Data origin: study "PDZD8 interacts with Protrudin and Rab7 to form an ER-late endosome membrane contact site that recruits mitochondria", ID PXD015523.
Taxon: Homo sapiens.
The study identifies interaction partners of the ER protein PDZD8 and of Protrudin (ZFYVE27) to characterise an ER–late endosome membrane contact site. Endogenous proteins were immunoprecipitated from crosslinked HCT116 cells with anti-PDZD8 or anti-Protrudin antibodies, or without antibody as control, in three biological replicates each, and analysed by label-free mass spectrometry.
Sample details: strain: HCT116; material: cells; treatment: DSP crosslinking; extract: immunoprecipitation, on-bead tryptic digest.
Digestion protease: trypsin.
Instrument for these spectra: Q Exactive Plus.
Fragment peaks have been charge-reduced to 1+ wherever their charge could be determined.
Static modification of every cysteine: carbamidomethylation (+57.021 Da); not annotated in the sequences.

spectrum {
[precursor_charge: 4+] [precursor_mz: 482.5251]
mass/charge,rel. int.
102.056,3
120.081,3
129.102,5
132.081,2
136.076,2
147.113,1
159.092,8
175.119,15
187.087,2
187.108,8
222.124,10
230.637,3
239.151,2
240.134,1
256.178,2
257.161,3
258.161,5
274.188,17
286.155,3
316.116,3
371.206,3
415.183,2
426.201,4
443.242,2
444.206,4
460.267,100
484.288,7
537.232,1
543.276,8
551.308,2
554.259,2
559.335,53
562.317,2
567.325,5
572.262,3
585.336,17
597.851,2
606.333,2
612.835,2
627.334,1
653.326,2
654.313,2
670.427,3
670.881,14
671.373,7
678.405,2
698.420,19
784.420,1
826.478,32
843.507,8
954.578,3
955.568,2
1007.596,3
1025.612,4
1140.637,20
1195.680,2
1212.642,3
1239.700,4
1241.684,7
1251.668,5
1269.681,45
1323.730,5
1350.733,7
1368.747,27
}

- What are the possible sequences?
  VRDLTIQKADEVVWVR - almost certain

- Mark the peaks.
  y1 175.12
y2 274.19
y3 460.27
y3++ 230.64
y4 559.34
y9++ 551.31
b2 256.18
b3 371.21
b4 484.29
b5 585.34
b6 698.42
b7 826.48
b8 954.58
b9 1025.61
b10 1140.64
b11 1269.68
b12 1368.75
y2-NH3 257.16
y3-NH3 443.24
y3-NH3++ 222.12
y10-NH3 1212.64
y10-H2O++ 606.33
b2-NH3 239.15
b2-NH3++ 120.08
b5-H2O 567.33
b9-H2O 1007.60
b11-H2O 1251.67
b12-H2O 1350.73
a6 670.43
a11 1241.68
internal VW-CO 258.16
internal VW 286.16
internal ADE 316.12
internal ADEV 415.18
internal KADE 444.21
E immonium 102.06
W immonium 159.09

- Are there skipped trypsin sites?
  Count: 2. Location: after R2 and K8.

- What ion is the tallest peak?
  m/z 460.267: y3, the last 3 residues (WVR), charge 1+.

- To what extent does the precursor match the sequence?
  Expected m/z 482.5245; deviation +1.3 ppm.

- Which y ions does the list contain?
  y1, y2, y3, y4 and y9.